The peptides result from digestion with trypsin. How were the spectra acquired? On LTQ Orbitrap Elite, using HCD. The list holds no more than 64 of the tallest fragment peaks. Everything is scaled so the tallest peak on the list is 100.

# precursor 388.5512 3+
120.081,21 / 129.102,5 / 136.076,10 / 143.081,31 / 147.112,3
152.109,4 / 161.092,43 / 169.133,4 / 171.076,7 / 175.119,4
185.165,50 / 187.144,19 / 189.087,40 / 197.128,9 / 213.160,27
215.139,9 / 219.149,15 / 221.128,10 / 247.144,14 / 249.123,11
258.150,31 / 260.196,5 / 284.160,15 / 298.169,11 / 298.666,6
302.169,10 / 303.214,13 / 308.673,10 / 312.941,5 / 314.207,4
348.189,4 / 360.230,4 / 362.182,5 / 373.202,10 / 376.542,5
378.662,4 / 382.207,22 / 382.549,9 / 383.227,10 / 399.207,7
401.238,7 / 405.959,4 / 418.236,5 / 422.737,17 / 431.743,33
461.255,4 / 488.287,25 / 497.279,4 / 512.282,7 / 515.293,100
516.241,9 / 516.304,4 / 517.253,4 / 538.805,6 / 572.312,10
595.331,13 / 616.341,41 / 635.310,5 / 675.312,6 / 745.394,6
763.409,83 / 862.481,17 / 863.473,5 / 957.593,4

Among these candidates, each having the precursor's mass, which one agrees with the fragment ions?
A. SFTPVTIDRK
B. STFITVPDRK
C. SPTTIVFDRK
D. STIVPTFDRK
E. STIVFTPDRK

E, STIVFTPDRK.

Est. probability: 99%
Interpreted peaks: 515.293 is y_4+, 763.409 is y_6+, 185.165 is internal IV-CO, 161.092 is a_2+, 616.341 is y_5+, 189.087 is b_2+, 431.743 is y_7++, 258.150 is y_4++, 213.160 is internal IV, 488.287 is y_8++, 382.207 is y_6++, 120.081 is immonium F, 187.144 is internal TI-CO, 862.481 is y_7+, 422.737 is y_7-H2O++, 219.149 is internal VF-CO, 284.160 is b_3-H2O+, 247.144 is internal VF, 303.214 is y_2+, 249.123 is internal FT, 308.673 is y_5++, 373.202 is y_6-H2O++, 302.169 is b_3+, 221.128 is internal FT-CO, 383.227 is b_4-H2O+, 382.549 is parent-H2O+++, 215.139 is internal TI, 197.128 is internal TI-H2O, 171.076 is b_2-H2O+, 401.238 is b_4+, 745.394 is y_6-H2O+, 538.805 is y_9++, 418.236 is y_3+, 129.102 is y_1-H2O+, 348.189 is internal VFT, 152.109 is y_2++, 314.207 is internal TIV, 497.279 is y_4-H2O+, 360.230 is internal IVF, 147.112 is y_1+